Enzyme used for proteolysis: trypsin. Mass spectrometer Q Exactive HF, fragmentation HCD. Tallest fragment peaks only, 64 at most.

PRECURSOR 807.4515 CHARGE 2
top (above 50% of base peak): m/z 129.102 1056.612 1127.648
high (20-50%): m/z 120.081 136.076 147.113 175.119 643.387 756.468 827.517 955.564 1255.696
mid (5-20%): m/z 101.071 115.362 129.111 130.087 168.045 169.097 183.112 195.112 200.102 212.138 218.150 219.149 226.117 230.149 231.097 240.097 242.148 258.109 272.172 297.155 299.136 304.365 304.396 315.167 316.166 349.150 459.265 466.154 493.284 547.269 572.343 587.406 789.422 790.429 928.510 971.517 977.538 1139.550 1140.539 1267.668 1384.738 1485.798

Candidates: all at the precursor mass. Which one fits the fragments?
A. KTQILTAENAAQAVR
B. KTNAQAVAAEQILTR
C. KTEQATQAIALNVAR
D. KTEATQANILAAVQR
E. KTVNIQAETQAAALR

KTEQATQAIALNVAR (C). For the b and y ions, the match counts are 5 for A, 4 for B, 14 for C, 6 for D and 4 for E.

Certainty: 99%
Fragment ions: y10 = 1056.612; y11 = 1127.648; y1 = 175.119; y8 = 827.517; y12 = 1255.696; y9 = 955.564; y6 = 643.387; y7 = 756.468; y13 = 1384.738; Imm-Q = 101.071; y5 = 572.343; internal QA = 200.102; b9 = 971.517; b2 = 230.149; y14 = 1485.798; internal EQ = 258.109; internal TE = 231.097; b2-H2O = 212.138; internal EQ-H2O = 240.097; y4 = 459.265